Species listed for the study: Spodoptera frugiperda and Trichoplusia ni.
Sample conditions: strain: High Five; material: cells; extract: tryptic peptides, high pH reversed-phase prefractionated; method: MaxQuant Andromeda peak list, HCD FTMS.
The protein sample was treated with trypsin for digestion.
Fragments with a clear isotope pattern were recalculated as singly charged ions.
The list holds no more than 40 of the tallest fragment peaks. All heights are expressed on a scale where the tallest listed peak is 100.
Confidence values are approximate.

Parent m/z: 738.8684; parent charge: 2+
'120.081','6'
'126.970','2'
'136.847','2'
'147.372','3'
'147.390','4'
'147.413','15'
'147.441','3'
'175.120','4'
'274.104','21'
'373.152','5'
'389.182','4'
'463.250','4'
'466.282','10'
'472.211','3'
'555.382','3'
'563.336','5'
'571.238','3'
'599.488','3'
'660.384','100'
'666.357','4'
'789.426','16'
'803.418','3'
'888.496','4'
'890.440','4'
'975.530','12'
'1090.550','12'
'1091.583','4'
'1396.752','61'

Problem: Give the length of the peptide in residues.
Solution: Its length is 14 residues.

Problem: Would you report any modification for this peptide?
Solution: No, none to report.

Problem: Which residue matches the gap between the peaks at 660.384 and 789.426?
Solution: gap=129.042; residue=glutamate (E); residue mass=129.043

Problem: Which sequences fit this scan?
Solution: SADLDSVEPPPPPR
Estimated confidence: high, 99%

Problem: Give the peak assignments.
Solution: [(175.12, "y1"), (274.10, "b3"), (466.28, "y4"), (563.34, "y5"), (571.24, "b6-18"), (660.38, "y6"), (789.43, "y7"), (888.50, "y8"), (975.53, "y9"), (1090.55, "y10")]

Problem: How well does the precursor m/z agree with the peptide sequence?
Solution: The deviation from the calculated m/z of 738.8701 is -2.3 ppm.

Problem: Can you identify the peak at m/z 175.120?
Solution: The peak at m/z 175.120 is the ion y1, which here means the last residue (R), charge 1+.

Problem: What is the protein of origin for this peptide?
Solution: Septin-interacting protein 1 isoform X1 (LOC113499150, A0A7E5W442, Trichoplusia ni), residues 670 to 683.

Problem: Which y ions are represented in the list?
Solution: y1, y4, y5, y6, y7, y8, y9 and y10.